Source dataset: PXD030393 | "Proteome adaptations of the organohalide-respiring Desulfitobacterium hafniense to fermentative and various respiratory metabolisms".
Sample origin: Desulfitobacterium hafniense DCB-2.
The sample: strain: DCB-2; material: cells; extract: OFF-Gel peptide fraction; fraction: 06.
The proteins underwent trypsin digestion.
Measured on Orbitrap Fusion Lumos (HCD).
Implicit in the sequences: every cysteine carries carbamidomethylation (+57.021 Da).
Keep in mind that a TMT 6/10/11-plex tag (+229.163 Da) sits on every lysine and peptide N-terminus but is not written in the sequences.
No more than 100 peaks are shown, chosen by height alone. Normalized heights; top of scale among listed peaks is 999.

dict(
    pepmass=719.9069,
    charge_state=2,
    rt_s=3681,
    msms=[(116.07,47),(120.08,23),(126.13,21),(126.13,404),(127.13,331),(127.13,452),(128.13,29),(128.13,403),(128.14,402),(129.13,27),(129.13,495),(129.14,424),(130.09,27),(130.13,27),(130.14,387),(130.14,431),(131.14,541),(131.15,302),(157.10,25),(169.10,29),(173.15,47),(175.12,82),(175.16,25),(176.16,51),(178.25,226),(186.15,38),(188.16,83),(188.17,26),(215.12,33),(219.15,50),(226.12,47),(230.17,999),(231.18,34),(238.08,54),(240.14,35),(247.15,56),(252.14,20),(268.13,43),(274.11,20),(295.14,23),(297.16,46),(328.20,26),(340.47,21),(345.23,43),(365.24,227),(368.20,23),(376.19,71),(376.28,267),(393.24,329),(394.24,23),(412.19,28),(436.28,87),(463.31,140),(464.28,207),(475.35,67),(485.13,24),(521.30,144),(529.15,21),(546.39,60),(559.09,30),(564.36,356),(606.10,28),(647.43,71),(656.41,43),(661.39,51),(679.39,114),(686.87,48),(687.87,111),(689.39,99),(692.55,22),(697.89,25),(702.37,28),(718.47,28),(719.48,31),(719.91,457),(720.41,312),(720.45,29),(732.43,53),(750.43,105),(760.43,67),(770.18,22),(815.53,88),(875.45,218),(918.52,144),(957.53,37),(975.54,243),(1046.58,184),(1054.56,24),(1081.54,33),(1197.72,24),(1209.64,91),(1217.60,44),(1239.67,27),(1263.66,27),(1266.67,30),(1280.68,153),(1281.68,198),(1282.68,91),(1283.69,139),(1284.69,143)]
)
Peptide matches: no reliable match
Observed mass: 1437.799 Da